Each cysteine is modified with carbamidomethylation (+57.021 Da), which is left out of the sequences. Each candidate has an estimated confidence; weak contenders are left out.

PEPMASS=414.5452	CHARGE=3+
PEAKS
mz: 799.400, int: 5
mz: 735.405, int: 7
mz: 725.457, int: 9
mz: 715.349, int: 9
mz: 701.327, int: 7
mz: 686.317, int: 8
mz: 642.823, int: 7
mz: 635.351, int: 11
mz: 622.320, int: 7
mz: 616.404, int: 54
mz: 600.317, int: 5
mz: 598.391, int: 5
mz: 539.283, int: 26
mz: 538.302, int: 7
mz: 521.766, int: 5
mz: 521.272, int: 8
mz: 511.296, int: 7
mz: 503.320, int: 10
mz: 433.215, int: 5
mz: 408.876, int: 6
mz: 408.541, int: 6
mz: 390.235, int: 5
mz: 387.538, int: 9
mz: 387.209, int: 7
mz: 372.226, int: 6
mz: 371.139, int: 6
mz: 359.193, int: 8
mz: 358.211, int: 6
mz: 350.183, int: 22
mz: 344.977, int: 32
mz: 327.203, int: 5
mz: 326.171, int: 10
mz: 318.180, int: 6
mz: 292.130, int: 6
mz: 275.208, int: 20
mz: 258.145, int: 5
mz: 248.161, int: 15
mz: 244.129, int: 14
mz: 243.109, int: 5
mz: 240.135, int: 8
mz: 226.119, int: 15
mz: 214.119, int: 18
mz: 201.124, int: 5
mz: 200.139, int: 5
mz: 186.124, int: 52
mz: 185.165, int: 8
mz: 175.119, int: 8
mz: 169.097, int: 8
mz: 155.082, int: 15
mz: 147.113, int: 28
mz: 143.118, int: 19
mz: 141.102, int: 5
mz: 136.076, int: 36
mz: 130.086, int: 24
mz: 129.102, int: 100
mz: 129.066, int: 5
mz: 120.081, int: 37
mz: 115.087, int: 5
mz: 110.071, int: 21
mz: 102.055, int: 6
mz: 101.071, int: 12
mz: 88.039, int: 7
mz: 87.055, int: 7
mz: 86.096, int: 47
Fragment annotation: 147.113 y(1), 248.161 y(2), 539.283 y(4), 686.317 y(5), 799.400 y(6), 521.766 y(8)^2, 129.102 y(1)-18, 130.086 y(1)-17, 358.211 y(3)-18, 359.193 y(3)-17, 521.272 y(4)-18, 622.320 y(5)-64, 735.405 y(6)-64, 538.302 b(5)-18, 101.071 a(1), 408.541 precursor-18^3, 86.096 immonium L/I, 88.039 immonium D, 136.076 immonium Y, 408.876 precursor-18^3 isotope
Interpretation: QADKLM(+15.99)YQTK
Certainty: 99%
Close rivals: none
Theoretical neutral mass: 1240.6122 Da
Cleavages seen: 6 of 9
Measured neutral mass: 1240.614 Da
Order not shown by the fragments: Q1-A2, D3-K4, Y7-Q8

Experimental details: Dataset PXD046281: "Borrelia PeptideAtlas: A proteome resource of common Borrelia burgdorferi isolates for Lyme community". The sample originates from Borreliella burgdorferi. Cultured spirochetes; membrane proteins enriched by surface biotinylation, total proteome fractionated by high pH reversed-phase chromatography; tryptic digests analysed by LC-MS/MS (Q Exactive and other instruments). Recorded for this sample: run type: fraction series; strain: B31-5A4; extract: total proteome, high pH reversed-phase fractionation; fraction: fraction 1.